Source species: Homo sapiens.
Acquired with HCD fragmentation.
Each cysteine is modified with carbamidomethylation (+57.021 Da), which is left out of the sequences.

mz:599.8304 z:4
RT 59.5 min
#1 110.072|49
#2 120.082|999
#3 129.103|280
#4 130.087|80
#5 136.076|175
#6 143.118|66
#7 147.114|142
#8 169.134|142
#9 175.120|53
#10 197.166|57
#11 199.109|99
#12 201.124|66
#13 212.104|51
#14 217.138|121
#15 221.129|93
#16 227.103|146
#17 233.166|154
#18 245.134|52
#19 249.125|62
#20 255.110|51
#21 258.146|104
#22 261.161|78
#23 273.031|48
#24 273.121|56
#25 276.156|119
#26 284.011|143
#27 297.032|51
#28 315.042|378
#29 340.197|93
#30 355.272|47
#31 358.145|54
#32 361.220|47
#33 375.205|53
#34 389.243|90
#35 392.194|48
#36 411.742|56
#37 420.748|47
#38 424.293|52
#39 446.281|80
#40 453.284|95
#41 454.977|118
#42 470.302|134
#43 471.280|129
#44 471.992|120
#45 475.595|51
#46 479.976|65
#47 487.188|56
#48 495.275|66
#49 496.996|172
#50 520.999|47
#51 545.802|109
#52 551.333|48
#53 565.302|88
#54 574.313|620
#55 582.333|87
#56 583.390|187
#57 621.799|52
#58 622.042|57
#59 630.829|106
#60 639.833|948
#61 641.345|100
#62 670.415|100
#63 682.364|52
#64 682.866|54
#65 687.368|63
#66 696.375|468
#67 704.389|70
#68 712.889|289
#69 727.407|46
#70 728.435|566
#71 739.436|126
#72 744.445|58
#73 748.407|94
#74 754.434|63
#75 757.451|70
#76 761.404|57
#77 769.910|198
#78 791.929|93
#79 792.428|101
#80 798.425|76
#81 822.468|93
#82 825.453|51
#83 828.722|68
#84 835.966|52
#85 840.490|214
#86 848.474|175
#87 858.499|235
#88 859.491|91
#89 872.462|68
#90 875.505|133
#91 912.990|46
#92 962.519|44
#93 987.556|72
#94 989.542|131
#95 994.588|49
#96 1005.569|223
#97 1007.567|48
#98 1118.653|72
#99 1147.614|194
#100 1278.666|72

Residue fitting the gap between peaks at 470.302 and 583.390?
A gap of 113.088 fits leucine or isoleucine (L/I), residue mass 113.084.

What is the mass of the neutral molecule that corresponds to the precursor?
Applying (m/z − 1.00728) × 4 yields 2395.292 Da.

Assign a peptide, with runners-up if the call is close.
KILDLSSTFLMGTNFPNKIEK
Est. probability: 0.99

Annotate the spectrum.
120.082 [F immonium], 129.103 [y1-H2O], 130.087 [y1-NH3], 147.114 [y1], 169.134 [b3-H2O++], 201.124 [int. LS], 212.104 [int. PN], 217.138 [int. LM-CO], 221.129 [int. TF-CO], 233.166 [int. FL-CO], 245.134 [int. LM], 249.125 [int. TF], 255.110 [int. GTN-H2O], 258.146 [y2-H2O], 261.161 [int. FL], 273.121 [int. GTN], 276.156 [y2], 355.272 [b3], 389.243 [y3], 420.748 [b8-H2O++], 453.284 [int. PNKI], 470.302 [b4], 495.275 [y8++], 545.802 [y9++], 565.302 [y10-H2O++], 574.313 [y10++], 583.390 [b5], 630.829 [y11-H2O++], 639.833 [y11++], 670.415 [b6], 687.368 [y12-H2O++], 696.375 [y12++], 704.389 [b13++], 728.435 [y6], 739.436 [b7-H2O], 757.451 [b7], 761.404 [b14++], 769.910 [y13++], 840.490 [b8-H2O], 858.499 [b8], 875.505 [y7], 987.556 [b9-H2O], 989.542 [y8], 1005.569 [b9], 1118.653 [b10], 1147.614 [y10], 1278.666 [y11]

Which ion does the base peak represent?
m/z 120.082 = F immonium; the immonium ion of phenylalanine.

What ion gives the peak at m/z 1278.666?
The ion y11 gives the peak at m/z 1278.666; it corresponds to the last 11 residues (MGTNFPNKIEK), charge 1+.

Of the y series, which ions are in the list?
y1, y2, y3, y6, y7, y8, y9, y10, y11, y12 and y13.